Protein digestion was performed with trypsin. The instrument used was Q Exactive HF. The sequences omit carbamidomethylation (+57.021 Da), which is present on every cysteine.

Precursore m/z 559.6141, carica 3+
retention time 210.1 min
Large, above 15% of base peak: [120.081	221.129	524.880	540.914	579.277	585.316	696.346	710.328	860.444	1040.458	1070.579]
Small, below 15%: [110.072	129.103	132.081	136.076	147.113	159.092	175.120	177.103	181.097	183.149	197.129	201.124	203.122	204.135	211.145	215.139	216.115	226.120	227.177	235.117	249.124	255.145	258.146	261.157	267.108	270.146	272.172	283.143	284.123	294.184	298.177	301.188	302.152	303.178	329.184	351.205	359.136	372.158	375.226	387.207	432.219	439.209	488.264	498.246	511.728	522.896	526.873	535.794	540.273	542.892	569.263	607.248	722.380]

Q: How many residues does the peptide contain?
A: The peptide has 14 residues.

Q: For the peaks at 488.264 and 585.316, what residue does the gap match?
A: Taking the difference yields 97.052, in agreement with proline (P), residue mass 97.053.

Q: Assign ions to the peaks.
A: 147.113 [y1], 294.184 [y2], 351.205 [y3], 488.264 [y4], 585.316 [y5], 860.444 [y7], 1070.579 [y9], 535.794 [y9(2+)], 249.124 [b2], 607.248 [b5], 129.103 [y1-H2O], 696.346 [y6-NH3], 221.129 [a2], 183.149 [int PI-CO], 211.145 [int PI], 226.120 [int QP], 235.117 [int PH], 359.136 [int GWD], 439.209 [int PHGF], 110.072 [Imm-H], 120.081 [Imm-F], 159.092 [Imm-W]

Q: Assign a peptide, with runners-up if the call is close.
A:
1. TFGWDPIFQPHGFK [confident]

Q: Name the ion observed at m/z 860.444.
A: The identity of the m/z 860.444 peak is y7: the last 7 residues (FQPHGFK), charge 1+.

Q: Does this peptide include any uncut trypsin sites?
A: Count: 0.